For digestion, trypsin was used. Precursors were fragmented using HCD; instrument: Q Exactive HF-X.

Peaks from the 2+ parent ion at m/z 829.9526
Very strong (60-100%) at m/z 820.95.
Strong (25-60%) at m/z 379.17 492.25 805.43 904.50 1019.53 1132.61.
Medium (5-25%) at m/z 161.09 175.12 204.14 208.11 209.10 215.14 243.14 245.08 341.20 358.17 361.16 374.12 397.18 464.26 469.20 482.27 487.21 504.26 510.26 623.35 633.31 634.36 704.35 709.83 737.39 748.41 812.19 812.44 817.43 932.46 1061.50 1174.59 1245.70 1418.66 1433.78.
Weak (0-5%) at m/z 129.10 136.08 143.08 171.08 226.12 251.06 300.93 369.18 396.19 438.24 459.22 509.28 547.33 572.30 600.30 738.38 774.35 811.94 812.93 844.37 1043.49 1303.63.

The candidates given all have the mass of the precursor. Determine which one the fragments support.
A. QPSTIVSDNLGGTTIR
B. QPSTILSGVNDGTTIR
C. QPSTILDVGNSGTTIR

Choose C, QPSTILDVGNSGTTIR.

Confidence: 0.99
Matched peaks: [(175.12, "y1"), (208.11, "b2-H2O"), (209.10, "b2-NH3"), (215.14, "internal TI"), (226.12, "b2"), (396.19, "b4-H2O"), (397.18, "b4-NH3"), (509.28, "b5-H2O"), (510.26, "y10^2"), (547.33, "y5"), (623.35, "y12^2"), (634.36, "y6"), (737.39, "b7-H2O"), (738.38, "b7-NH3"), (748.41, "y7"), (805.43, "y8"), (820.95, "parent-H2O^2"), (904.50, "y9"), (1019.53, "y10"), (1132.61, "y11"), (1245.70, "y12"), (1433.78, "y14")]
Further peaks fit a co-eluting peptide: IEDELEDLAEYHGK (2+, m/z 830.90): y2 204.14, b2 243.14, y3 341.20, b3 358.17, b4 487.21, y4 504.26, b5 600.30, y5 633.31, y6 704.35, y7 817.43, b7 844.37, y8 932.46, y9 1061.50, y10 1174.59, y11 1303.63, y12 1418.66